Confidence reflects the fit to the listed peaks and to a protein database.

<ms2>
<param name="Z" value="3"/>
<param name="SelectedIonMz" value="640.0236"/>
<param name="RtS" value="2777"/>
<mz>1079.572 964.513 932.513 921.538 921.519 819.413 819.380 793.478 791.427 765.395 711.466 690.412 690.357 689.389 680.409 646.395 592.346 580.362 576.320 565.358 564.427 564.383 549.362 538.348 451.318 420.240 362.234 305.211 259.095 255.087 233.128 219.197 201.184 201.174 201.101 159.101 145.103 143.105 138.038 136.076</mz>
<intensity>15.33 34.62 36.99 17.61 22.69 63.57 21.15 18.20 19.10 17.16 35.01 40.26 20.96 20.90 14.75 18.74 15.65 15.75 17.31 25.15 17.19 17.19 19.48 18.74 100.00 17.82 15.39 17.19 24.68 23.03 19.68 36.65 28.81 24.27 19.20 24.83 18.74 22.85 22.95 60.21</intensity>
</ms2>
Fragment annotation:
mz,ion
451.318,y1
711.466,y3
362.234,b1
576.320,b3
819.413,b5
932.513,b6
1079.572,b7
305.211,tag ion
Plausible peptides: {"[iTRAQ8plex]-GVDNELFQFLK[iTRAQ8plex]": "almost certain, 99%"}
PTMs: an iTRAQ 8-plex tag on the N-terminus and an iTRAQ 8-plex tag on K11 | Precursor error: -17.3 ppm | Matched intensity: 29% | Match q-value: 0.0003 | Measured neutral mass: 1917.049 Da | Order not shown by the fragments: V2-D3, N4-E5, F9-L10

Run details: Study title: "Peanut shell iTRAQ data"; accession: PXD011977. The sample derives from Arachis hypogaea. Conditions of this sample: run type: fraction series; material: shell; extract: high-pH reversed-phase peptide fraction; itraq channels: mixed treatment conditions. Proteins were subjected to digestion with trypsin. Spectra from TripleTOF 5600.